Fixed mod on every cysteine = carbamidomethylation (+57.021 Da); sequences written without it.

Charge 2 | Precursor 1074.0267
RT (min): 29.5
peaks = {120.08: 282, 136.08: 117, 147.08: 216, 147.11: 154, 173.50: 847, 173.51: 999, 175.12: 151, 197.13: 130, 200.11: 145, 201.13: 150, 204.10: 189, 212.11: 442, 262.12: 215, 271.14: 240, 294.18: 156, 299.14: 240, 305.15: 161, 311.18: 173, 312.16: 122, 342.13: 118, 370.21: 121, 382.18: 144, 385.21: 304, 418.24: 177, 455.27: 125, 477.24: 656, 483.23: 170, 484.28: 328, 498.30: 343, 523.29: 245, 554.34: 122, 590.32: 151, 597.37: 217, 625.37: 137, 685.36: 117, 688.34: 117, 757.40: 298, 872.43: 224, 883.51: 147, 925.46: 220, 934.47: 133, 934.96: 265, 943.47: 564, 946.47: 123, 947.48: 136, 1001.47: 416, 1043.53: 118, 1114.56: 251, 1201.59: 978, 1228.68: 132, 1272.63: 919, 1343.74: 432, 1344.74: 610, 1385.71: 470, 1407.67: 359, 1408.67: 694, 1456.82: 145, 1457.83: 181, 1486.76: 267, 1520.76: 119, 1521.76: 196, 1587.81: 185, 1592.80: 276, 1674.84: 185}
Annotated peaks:
120.08  Imm-F
147.11  y1
262.12  b2
294.18  y2
299.14  internal PNS
523.29  y4
757.40  y6
872.43  y7
934.47  y17-H2O 2+
934.96  y17-NH3 2+
943.47  y17 2+
946.47  b9
947.48  b9 M+1
1001.47  y8
1114.56  y9
1201.59  y10
1272.63  y11
1385.71  y12
1486.76  y13
1587.81  y14
1674.84  y15
Ranking:
1. FNPNSTTLASIEDSFTQFK	0.99
Modifications: none
Monoisotopic mass: 2146.0219 Da
Intensity explained: 38%
Observed mass: 2146.039 Da
Order taken from the database: F1-N2, P3-N4, S14-F15, T16-Q17

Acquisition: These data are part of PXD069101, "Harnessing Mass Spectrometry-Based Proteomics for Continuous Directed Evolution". This one is from Saccharomyces cerevisiae. Experimental condition: method: nano C18 LC, Orbitrap Fusion DDA, label-free. Protease: trypsin. These are HCD spectra.